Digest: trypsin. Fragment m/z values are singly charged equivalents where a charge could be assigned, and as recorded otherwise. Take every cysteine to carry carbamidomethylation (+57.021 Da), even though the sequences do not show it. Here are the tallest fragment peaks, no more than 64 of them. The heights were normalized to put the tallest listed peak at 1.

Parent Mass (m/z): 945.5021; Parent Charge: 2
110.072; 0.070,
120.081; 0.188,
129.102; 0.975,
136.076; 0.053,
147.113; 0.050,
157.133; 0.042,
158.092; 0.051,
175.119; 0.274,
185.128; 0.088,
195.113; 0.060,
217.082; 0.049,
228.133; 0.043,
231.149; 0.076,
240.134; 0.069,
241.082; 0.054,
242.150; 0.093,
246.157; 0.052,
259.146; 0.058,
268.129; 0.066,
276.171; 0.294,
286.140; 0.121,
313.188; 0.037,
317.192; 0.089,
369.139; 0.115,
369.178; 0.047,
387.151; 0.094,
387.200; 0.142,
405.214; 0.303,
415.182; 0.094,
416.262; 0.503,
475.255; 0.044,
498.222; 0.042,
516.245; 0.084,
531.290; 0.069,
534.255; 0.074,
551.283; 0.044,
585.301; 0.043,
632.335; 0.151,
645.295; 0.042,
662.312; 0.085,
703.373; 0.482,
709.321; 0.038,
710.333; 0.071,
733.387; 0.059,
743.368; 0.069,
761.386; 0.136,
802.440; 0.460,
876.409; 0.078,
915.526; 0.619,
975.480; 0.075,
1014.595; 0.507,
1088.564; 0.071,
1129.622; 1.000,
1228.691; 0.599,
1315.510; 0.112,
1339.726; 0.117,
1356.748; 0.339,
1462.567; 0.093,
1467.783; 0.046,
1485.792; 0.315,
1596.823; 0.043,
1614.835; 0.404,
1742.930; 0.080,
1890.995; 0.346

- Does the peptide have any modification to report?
  No modification to report.

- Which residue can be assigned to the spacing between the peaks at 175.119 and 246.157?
  Subtraction gives 71.038, which matches the residue mass of alanine (A) (71.037).

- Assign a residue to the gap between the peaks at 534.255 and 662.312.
  Delta = 128.057; match: glutamine (Q) (residue mass 128.059).

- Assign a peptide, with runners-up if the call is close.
    FKEEQVDVLVATDVAAR	99%

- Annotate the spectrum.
  1129.62 is y11, 915.53 is y9, 1228.69 is y12, 1014.60 is y10, 416.26 is y4, 703.37 is y7, 802.44 is y8, 1614.84 is y15, 1356.75 is y13, 1485.79 is y14, 405.21 is b3, 276.17 is b2, 175.12 is y1, 120.08 is imm F, 632.34 is y6, 387.20 is b3-H2O, 761.39 is b6, 286.14 is internal DVA, 1339.73 is y13-NH3, 369.14 is internal EEQ-H2O, 387.15 is internal EEQ, 242.15 is internal VAA, 317.19 is y3, 662.31 is b5, 516.25 is b4-H2O, 1742.93 is y16, 876.41 is b7, 975.48 is b8, 534.26 is b4, 1088.56 is b9, 531.29 is y5, 743.37 is b6-H2O, 733.39 is a6, 259.15 is b2-NH3, 246.16 is y2, 158.09 is y1-NH3, 217.08 is internal TD, 1467.78 is y14-H2O, 228.13 is internal QV, 1596.82 is y15-H2O, 645.30 is b5-NH3

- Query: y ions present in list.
  y1, y2, y3, y4, y5, y6, y7, y8, y9, y10, y11, y12, y13, y14, y15 and y16.